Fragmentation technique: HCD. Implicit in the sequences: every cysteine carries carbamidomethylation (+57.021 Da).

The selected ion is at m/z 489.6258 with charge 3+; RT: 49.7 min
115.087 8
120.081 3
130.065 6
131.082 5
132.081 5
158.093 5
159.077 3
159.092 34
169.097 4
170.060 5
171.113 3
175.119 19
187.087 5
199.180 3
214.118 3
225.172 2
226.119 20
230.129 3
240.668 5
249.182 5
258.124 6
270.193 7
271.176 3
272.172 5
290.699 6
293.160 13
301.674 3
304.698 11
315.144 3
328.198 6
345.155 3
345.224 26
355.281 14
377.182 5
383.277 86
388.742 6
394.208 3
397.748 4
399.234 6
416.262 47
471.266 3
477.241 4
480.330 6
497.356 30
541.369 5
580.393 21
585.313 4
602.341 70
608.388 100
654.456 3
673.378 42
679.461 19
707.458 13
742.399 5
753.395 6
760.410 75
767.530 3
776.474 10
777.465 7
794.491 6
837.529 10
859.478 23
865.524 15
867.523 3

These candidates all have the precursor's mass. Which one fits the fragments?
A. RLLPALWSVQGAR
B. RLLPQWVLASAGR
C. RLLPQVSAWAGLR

C
Count of matched b and y ions: 5 for A, 8 for B and 18 for C.

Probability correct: 99%
Annotation: 175.119: y1 +R, 345.224: y3 +GL, 416.262: y4 +A, 602.341: y5 +W, 301.674: y5^2+, 673.378: y6 +A, 760.410: y7 +S, 859.478: y8 +V, 270.193: b2 +RL, 383.277: b3 +L, 480.330: b4 +P, 240.668: b4^2+, 608.388: b5 +Q, 304.698: b5^2+, 707.458: b6 +V, 794.491: b7 +S, 397.748: b7^2+, 865.524: b8 +A, 158.093: y1-17, 271.176: y2-17, 328.198: y3-17, 399.234: y4-17, 585.313: y5-17, 293.160: y5-17^2+, 742.399: y7-18, 776.474: b7-18, 777.465: b7-17, 388.742: b7-18^2+, 355.281: a3, 580.393: a5, 679.461: a6, 837.529: a8, 131.082: SA-28 internal, 159.077: SA internal, 171.113: GL internal, 226.119: PQ internal, 230.129: AW-28 internal, 258.124: AW internal, 315.144: WAG internal, 345.155: SAW internal, 159.092: immonium W